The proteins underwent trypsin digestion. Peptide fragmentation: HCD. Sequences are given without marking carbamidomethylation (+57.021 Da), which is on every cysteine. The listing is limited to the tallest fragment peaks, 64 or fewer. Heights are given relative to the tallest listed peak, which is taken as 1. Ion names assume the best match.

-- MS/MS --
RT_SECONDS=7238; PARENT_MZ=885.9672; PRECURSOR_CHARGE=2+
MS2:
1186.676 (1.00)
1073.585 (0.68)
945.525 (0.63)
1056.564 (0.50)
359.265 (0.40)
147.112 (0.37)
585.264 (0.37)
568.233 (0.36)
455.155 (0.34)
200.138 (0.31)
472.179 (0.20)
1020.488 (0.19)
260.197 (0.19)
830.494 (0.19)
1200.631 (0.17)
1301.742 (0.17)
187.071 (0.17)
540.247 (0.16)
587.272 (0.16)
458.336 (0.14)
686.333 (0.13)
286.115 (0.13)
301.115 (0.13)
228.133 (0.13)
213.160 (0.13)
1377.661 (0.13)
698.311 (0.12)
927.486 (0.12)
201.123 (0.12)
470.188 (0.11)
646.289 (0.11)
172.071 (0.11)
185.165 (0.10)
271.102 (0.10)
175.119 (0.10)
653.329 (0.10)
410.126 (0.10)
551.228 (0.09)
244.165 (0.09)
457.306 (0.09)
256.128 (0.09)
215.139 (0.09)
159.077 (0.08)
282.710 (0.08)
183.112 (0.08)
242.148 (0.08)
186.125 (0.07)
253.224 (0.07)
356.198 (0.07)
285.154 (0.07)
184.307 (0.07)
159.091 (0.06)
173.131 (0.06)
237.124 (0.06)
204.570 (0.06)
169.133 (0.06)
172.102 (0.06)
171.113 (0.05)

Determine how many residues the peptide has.
Peptide length = 17 residues.

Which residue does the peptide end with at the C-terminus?
Lysine [K].

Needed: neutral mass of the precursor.
In daltons, 1769.920, from (m/z − 1.00728) × 2.

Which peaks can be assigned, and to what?
y1+ 147.112; a2+ 159.077; internal NG 172.071; internal TV-H2O 183.112; internal VI-CO 185.165; b2+ 187.071; internal NI-CO 200.138; internal TV 201.123; internal VI 213.160; internal NI 228.133; internal LQ 242.148; y2+ 260.197; internal GNI 285.154; internal NGN 286.115; b3+ 301.115; y3+ 359.265; b5-NH3+ 455.155; y4+ 458.336; b5+ 472.179; b6-NH3+ 568.233; b6+ 585.264; y8+ 830.494; y9+ 945.525; y10-NH3+ 1056.564; y10+ 1073.585; y11+ 1186.676

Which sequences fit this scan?
DANGNILQDGDTVVVIK
Conf.: 0.99

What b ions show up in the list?
b2, b3, b5 and b6.

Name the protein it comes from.
PhnA protein (B9G79_06050, A0A1Z3N6T4, Bdellovibrio bacteriovorus), residues 51 to 67.